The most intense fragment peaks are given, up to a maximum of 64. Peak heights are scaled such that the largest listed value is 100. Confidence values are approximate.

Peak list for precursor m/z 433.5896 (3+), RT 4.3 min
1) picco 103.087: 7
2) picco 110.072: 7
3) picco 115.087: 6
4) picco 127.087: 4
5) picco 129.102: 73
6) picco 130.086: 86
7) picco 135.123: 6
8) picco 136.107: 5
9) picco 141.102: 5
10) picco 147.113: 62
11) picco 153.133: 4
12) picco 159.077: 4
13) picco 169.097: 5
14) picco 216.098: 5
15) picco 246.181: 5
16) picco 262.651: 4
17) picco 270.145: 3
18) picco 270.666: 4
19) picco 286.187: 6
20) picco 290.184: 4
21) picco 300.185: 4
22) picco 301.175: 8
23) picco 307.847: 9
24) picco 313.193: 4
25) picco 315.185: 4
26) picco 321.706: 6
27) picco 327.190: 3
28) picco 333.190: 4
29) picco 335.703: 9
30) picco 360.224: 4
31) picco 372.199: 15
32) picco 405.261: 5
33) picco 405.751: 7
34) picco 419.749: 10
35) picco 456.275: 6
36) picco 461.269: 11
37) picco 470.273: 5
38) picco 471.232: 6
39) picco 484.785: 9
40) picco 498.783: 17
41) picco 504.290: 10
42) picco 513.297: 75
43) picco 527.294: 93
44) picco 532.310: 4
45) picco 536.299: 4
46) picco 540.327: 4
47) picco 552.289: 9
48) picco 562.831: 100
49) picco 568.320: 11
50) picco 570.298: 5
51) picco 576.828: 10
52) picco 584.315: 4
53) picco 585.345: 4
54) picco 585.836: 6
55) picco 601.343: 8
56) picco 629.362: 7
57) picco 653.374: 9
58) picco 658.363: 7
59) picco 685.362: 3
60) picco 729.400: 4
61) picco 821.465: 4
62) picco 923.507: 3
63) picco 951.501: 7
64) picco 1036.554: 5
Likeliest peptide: [Carbamidomethyl]-VARKSAPATGGVK
Confidence: very low, 30%
Alternative assignments: VARK[Carbamidomethyl]SAPATGGVK, very low, 30%
The site of the modification is ambiguous.
Precursor neutral mass: 1297.747 Da
Fragment matches (top candidate):
ion	m/z
a1	129.10
y1-NH3	130.09
int(AP-CO)	141.10
y1	147.11
int(SA)	159.08
int(AP)	169.10
int(TGG)	216.10
y2	246.18
int(PAT)	270.15
b5++	300.19
y7++	315.19
b6-NH3++	327.19
b6++	335.70
y4	360.22
b8++	419.75
y5	461.27
b9++	470.27
b10++	498.78
b11++	527.29
y6	532.31
y12-H2O++	562.83
b12-NH3++	568.32
b12++	576.83
y7	629.36
b6-NH3	653.37
b8-NH3	821.47
b11-NH3	1036.55

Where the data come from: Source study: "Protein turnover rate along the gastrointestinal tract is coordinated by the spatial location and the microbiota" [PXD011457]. Sample organism: Mus musculus. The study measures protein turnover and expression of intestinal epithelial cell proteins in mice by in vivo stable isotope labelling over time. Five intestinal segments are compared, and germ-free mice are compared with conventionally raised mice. Sample conditions: treatment: germ-free. Protease: trypsin. Fragmentation was carried out by HCD.